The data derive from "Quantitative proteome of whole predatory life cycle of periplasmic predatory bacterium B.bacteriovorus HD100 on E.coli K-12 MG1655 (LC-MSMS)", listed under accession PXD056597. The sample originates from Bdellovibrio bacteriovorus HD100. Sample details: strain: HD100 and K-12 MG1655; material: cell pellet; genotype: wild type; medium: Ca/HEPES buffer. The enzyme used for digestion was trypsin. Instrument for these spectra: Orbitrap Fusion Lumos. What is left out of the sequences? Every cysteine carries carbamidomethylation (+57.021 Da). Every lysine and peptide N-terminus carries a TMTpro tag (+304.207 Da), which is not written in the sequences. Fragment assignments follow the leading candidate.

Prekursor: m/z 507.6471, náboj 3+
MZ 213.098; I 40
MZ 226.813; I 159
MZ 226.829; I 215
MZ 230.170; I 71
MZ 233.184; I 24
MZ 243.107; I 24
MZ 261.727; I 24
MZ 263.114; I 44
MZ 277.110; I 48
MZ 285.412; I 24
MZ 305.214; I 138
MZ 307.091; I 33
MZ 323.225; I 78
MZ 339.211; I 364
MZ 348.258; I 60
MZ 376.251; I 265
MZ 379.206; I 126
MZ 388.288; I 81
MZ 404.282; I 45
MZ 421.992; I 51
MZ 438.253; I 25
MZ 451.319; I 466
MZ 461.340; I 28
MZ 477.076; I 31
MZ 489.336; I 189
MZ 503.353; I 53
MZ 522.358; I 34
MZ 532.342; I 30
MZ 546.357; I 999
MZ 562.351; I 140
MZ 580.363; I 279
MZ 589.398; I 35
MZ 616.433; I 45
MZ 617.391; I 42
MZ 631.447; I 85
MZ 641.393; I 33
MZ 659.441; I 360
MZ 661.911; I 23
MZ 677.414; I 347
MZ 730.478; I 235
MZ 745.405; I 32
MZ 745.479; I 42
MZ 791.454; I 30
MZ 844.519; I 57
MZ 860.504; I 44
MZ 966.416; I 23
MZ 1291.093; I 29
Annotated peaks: cleaved tag 305.214, y3 2+ 339.211, a1 348.258, b1 376.251, y1 451.319, a2 461.340, b2 489.336, b3 546.357, y2-H2O 562.351, y2 580.363, a4 631.447, b4 659.441, y3 677.414, b5 730.478, y4 791.454, b6 844.519
Best match: AIGIANPEK - very high
Mods: only the fixed ones
Monoisotopic mass: 1519.9219 Da
Explained intensity: 72%
Protein match: Uncharacterized protein (Bd2726, Q6MJP4)
Protein positions: 119-127
Neutral mass: 1519.919 Da
Stretches of unproven order: none